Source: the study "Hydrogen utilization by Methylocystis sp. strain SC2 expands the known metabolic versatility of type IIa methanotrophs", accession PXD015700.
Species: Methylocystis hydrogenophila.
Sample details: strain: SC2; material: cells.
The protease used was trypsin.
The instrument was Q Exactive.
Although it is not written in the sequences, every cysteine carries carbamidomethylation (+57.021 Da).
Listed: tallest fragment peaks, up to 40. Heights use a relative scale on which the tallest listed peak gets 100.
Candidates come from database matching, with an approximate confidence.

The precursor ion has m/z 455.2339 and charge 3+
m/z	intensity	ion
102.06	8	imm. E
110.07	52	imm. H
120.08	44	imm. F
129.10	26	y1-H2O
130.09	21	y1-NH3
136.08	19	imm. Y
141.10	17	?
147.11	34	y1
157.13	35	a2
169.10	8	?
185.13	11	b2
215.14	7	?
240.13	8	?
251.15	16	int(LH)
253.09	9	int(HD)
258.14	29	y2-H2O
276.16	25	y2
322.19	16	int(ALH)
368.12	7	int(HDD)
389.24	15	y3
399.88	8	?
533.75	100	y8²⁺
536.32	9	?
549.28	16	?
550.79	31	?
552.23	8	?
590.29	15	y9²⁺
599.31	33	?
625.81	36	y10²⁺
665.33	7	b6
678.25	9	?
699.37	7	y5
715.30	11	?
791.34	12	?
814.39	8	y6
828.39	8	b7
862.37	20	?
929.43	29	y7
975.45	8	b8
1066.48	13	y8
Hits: {"IALHDDYFIEK": "99%"}
Mods: none
Molecular formula: C64H94N14O19
Calculated monoisotopic mass: 1362.6820 Da
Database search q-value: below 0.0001
Order taken from the database: none